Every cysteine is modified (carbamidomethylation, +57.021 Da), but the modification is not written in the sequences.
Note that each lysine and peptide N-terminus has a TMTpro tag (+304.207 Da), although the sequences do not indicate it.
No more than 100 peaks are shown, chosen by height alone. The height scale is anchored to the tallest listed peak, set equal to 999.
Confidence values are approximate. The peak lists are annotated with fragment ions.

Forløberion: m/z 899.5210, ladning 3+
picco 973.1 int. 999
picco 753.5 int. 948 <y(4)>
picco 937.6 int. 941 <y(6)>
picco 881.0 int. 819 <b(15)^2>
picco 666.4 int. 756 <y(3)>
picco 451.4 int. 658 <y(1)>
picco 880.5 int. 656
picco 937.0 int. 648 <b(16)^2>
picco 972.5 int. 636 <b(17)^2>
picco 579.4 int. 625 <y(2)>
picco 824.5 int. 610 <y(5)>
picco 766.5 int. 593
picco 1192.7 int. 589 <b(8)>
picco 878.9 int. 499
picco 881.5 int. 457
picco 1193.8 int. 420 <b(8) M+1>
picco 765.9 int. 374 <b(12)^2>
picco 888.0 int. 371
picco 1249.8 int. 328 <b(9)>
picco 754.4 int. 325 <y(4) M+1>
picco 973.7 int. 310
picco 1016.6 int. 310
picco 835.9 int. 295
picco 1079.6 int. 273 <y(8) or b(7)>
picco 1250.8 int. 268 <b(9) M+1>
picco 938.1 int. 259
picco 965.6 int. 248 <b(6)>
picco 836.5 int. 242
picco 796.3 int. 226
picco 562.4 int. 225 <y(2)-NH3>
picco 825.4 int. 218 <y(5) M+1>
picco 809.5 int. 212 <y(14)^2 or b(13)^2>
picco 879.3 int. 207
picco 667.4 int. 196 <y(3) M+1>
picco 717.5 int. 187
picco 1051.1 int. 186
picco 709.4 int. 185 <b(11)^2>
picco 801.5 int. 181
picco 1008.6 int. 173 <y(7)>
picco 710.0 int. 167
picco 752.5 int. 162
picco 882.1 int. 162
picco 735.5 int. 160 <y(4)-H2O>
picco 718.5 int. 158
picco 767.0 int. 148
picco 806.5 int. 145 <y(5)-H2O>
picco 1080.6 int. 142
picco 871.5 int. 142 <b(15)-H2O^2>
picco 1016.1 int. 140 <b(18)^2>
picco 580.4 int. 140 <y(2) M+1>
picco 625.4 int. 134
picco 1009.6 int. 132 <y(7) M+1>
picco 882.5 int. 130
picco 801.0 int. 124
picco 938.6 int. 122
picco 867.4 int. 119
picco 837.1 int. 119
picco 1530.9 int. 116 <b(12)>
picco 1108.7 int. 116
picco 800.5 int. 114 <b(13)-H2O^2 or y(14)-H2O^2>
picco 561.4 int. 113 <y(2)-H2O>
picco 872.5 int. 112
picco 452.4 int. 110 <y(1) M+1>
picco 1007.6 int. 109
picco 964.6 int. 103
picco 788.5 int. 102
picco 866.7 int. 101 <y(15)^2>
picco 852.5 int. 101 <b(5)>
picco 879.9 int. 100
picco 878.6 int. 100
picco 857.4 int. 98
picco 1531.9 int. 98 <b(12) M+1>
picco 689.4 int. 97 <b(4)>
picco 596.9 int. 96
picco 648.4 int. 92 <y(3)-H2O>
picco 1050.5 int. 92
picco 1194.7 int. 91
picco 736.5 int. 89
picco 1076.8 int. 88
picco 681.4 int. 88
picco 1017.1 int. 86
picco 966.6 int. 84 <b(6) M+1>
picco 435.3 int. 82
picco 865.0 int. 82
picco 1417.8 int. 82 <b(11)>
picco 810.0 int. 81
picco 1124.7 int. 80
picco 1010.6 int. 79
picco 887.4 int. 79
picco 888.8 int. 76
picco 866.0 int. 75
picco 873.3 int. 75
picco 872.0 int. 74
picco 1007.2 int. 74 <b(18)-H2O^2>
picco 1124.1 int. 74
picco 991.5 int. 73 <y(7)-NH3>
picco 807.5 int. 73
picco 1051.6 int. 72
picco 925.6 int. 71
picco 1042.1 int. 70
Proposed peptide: LAEAYLNLGPALSAALASSQK (99%)
Chemical formula: C109[13C]14H204N26[15N]4O36; Theoretical neutral mass: 2695.5406 Da; Mass error: +0.2 ppm; Intensity explained: 55%; Cleavages seen: 14 of 20; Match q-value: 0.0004; Neutral mass: 2695.541 Da; Stretches of unproven order: L1-A4, N7-L8, P10-A11, S13-A14

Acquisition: The sample under study is from Homo sapiens. Sample conditions: strain: Ramos; material: cells; extract: streptavidin enrichment of probe-labelled proteins (protein-directed ABPP); method: TMT multiplex, MS3, Orbitrap; multiplexed conditions: DMSO or competitors FWG-1A, FWG-1B, FWG-2A, FWG-2B (50 µM, 3 h) followed by alkyne probes FWG-3A, FWG-3B, FWG-4A, FWG-4B (10 µM, 1 h); fraction: 01. Proteins were digested with trypsin. Fragmentation technique: CID. Fragments were measured at unit resolution, so match them within 0.5 m/z.